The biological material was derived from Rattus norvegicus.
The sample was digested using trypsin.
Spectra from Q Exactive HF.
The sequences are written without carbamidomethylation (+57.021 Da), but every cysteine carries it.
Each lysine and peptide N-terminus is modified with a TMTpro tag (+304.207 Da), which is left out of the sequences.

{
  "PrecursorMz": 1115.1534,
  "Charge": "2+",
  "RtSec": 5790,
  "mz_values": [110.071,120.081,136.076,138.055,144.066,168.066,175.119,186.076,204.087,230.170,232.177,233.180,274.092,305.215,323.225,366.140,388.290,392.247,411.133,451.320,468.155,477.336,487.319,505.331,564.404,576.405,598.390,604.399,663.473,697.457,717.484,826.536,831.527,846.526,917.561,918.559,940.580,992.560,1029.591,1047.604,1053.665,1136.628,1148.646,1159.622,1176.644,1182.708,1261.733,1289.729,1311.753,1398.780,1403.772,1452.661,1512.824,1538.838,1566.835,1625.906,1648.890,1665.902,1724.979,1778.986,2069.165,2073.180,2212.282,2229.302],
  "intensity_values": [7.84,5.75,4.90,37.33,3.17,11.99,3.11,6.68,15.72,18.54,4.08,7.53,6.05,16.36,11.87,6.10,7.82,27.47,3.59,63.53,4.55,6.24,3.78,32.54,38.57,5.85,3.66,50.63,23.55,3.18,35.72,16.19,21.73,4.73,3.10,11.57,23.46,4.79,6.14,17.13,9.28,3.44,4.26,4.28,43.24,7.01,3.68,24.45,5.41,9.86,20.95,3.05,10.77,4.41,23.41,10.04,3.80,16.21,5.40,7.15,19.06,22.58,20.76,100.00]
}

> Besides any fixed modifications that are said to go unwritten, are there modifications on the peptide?
No reportable modification.

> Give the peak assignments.
451.320 [y_1] | 564.404 [y_2] | 663.473 [y_3] | 826.536 [y_4] | 940.580 [y_5] | 1053.665 [y_6] | 1182.708 [y_7] | 1311.753 [y_8] | 1398.780 [y_9] | 1512.824 [y_10] | 1625.906 [y_11] | 1724.979 [y_12] | 392.247 [b_1] | 505.331 [b_2] | 604.399 [b_3] | 717.484 [b_4] | 831.527 [b_5] | 918.559 [b_6] | 1047.604 [b_7] | 1176.644 [b_8] | 1289.729 [b_9] | 1403.772 [b_10] | 1566.835 [b_11] | 1665.902 [b_12] | 1778.986 [b_13] | 487.319 [b_2-H2O] | 1029.591 [b_7-H2O] | 1159.622 [b_8-NH3] | 1648.890 [b_12-NH3] | 477.336 [a_2] | 576.405 [a_3] | 1148.646 [a_8] | 1261.733 [a_9] | 1538.838 [a_11] | 2229.302 [p] | 136.076 [imm. Y] | 305.215 [whole tag]

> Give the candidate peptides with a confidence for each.
SIVLNSEEINYVIK
ID confidence: 99%

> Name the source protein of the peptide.
Dihydroxyacetone phosphate acyltransferase (Gnpat, Q9ES71), residues 72 to 85.